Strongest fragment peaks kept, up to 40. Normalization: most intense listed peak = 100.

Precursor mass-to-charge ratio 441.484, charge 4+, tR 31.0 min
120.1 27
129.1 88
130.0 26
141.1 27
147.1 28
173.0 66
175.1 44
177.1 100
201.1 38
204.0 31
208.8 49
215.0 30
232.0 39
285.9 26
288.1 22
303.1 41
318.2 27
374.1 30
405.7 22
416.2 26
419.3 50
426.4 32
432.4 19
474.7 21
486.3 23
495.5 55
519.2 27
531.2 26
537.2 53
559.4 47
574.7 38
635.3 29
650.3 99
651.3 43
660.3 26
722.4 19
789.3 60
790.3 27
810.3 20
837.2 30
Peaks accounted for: imm(F) 120.1 | a2 129.1 | y1 175.1 | y2 303.1 | y5 2+ 318.2 | y7 2+ 419.3 | y8-H2O 2+ 474.7 | y9 2+ 519.2 | y5 635.3 | y7 837.2
Peptide matches:
1. VGKEALQAESDGFQKR - 0.90
Formula: C75H123N23O26
Matched intensity: 25%
Cleavages seen: 5 of 15
Species: Exaiptasia diaphana
Observed mass: 1761.907 Da

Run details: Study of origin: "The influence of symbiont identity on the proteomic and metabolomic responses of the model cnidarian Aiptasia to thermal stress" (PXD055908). Sampled organism(s): Exaiptasia diaphana. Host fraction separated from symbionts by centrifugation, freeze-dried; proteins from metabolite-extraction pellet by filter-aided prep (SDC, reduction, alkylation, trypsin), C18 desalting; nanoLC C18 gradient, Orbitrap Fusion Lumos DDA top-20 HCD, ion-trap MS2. Sample details: material: host tissue fraction (symbionts removed). Digestion: trypsin. Fragmentation by HCD; spectra measured on Orbitrap Fusion Lumos. Fragment m/z values are accurate only to about 0.5.